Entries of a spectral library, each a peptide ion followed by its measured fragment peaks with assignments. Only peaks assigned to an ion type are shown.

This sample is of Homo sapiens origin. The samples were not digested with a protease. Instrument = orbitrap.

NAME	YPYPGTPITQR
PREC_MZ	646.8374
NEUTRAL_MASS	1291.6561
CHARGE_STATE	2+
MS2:
- 136.076; 29 imm Y
- 159.076; 1 internal GT
- 175.120; 5 y1
- 233.129; 20 a2
- 256.129; 1 internal PGT
- 261.124; 26 b2
- 406.174; 1 b3-H2O
- 424.187; 6 b3
- 426.240; 5 y8-H2O 2+
- 556.297; 2 y10-H2O 2+
- 614.365; 12 y5
- 697.399; 4 y6-H2O
- 715.410; 2 y6
- 772.434; 8 y7
- 851.473; 1 y8-H2O
- 869.485; 100 y8
- 1032.545; 23 y9
- 1129.609; 1 y10
- 1292.663; 31 prec
//
Assignment confidence: 0.99

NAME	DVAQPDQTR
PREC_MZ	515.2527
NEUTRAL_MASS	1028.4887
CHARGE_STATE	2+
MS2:
- 72.081; 2 imm V
- 74.061; 1 imm T
- 84.045; 2 imm Q-NH3
- 88.040; 1 a1
- 101.072; 7 imm Q
- 175.119; 3 y1
- 187.108; 39 a2
- 200.103; 13 internal AQ
- 215.103; 31 b2
- 276.166; 1 y2
- 286.140; 9 b3
- 404.226; 12 y3
- 519.254; 3 y4
- 599.281; 3 y5-NH3
- 616.306; 100 y5
- 726.353; 9 y6-H2O
- 727.336; 5 y6-NH3
- 744.363; 9 y6
- 798.374; 3 y7-NH3
- 815.402; 25 y7
//
Assignment confidence: 0.99

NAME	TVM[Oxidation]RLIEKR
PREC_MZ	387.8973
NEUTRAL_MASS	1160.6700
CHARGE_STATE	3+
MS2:
- 84.045; 8 imm E-H2O
- 86.097; 11 imm L/I
- 173.129; 58 a2
- 175.119; 18 y1
- 183.113; 4 b2-H2O
- 201.123; 9 b2
- 303.215; 22 y2
- 354.215; 8 y8 3+
- 432.257; 12 y3
- 472.773; 5 y7-NH3 2+
- 545.341; 4 y4
- 589.349; 9 a5
- 617.344; 3 b5
- 658.424; 3 y5
- 814.529; 6 y6
- 897.564; 100 y7-CH4SO
- 961.562; 90 y7
- 996.632; 47 y8-CH4SO
- 1060.631; 35 y8
//
Assignment confidence: 0.99

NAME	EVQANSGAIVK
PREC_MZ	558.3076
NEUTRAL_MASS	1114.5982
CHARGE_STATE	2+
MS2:
- 84.045; 29 imm E-H2O
- 86.097; 25 imm L/I
- 101.071; 65 imm Q
- 102.055; 20 a1
- 129.103; 15 y1-H2O
- 130.086; 14 y1-NH3
- 147.113; 31 y1
- 198.087; 11 internal SGA-H2O
- 201.124; 92 a2
- 211.108; 33 b2-H2O
- 216.098; 54 internal SGA
- 229.119; 21 b2
- 246.182; 25 y2
- 339.167; 58 b3-H2O
- 487.323; 13 y5
- 549.297; 14 prec-H2O 2+
- 574.355; 38 y6
- 688.398; 50 y7
- 759.436; 100 y8
- 869.490; 94 y9-H2O
- 870.464; 45 y9-NH3
- 887.501; 39 y9
//
Assignment confidence: 0.99

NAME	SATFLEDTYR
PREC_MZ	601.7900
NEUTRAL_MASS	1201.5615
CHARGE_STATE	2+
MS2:
- 86.097; 13 imm L/I
- 120.081; 17 imm F
- 131.082; 21 a2
- 136.076; 5 imm Y
- 159.077; 21 b2
- 173.092; 2 internal AT
- 175.120; 11 y1
- 221.129; 28 internal TF-CO
- 242.114; 16 b3-H2O
- 249.124; 10 internal TF
- 260.125; 14 b3
- 338.182; 2 y2
- 389.184; 10 b4-H2O
- 439.232; 18 y3
- 513.751; 3 y8-H2O 2+
- 549.763; 2 y9-NH3 2+
- 554.257; 25 y4
- 665.287; 3 y5-H2O
- 683.303; 74 y5
- 796.385; 100 y6
- 943.456; 64 y7
- 1044.501; 31 y8
//
Assignment confidence: 0.99

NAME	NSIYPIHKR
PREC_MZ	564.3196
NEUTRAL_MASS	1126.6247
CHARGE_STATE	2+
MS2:
- 86.097; 24 imm L/I
- 87.056; 2 a1
- 136.076; 7 imm Y
- 173.129; 2 internal SI-CO
- 174.088; 8 a2
- 175.119; 6 y1
- 184.072; 3 b2-H2O
- 201.123; 2 internal SI
- 202.082; 20 b2
- 266.162; 1 internal HK
- 287.171; 3 a3
- 297.156; 14 b3-H2O
- 303.215; 2 y2
- 315.167; 25 b3
- 440.274; 5 y3
- 476.299; 2 internal PIHK
- 553.357; 4 y4
- 633.383; 3 y5-NH3
- 650.410; 100 y5
- 796.451; 3 y6-NH3
- 813.474; 73 y6
- 926.553; 13 y7
- 1013.596; 5 y8
//
Assignment confidence: 0.99